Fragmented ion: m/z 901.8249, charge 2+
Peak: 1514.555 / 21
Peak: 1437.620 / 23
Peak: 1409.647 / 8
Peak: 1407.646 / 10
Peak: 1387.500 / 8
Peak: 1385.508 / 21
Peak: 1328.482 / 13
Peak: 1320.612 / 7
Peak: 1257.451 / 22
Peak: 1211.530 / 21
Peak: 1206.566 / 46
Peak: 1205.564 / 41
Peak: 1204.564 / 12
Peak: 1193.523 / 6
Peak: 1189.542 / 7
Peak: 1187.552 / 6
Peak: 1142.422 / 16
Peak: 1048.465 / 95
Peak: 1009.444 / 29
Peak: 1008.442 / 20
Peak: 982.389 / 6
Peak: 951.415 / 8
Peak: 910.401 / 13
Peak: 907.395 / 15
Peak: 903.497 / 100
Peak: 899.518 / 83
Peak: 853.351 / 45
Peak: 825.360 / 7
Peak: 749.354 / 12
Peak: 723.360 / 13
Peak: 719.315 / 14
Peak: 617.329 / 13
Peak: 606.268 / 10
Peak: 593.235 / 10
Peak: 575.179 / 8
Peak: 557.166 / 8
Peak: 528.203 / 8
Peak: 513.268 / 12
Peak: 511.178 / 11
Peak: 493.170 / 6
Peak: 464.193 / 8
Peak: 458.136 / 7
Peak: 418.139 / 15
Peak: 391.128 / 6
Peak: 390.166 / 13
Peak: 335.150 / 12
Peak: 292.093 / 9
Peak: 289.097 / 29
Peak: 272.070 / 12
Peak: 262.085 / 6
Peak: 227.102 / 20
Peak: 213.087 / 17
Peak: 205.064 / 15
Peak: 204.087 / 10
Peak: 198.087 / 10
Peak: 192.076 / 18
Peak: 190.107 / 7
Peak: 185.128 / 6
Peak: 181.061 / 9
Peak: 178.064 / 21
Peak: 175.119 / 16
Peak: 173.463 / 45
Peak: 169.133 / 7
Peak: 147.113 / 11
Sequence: C[Carbamidomethyl]QEGADC[Carbamidomethyl]EPYEEC[Carbamidomethyl]R 99%
Modified residues: carbamidomethylation on C1, carbamidomethylation on C7 and carbamidomethylation on C13 | Calculated monoisotopic mass: 1801.6342 Da | Error: +0.6 ppm | Share of listed intensity explained: 23% | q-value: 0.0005 | Precursor neutral mass: 1801.635 Da | Termini: one end was not made by the enzyme
Fragment ions: {"175.119": "y1", "335.150": "y2", "464.193": "y3", "593.235": "y4", "853.351": "y6", "982.389": "y7", "1142.422": "y8", "1257.451": "y9", "1328.482": "y10", "1385.508": "y11", "1514.555": "y12", "289.097": "b2", "418.139": "b3", "272.070": "b2-NH3", "458.136": "b4-NH3", "390.166": "internal EPY"}

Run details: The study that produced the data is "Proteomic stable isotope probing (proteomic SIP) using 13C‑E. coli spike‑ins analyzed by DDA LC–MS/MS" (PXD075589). Conditions of this sample: organism: mouse gut microbiome with Escherichia coli spike-in; material: feces peptides spiked with E. coli peptides; treatment: 13C-labeled E. coli peptide spike-in; dose: 2 atom% 13C. Proteolysis: trypsin. Instrument: Orbitrap Fusion, HCD.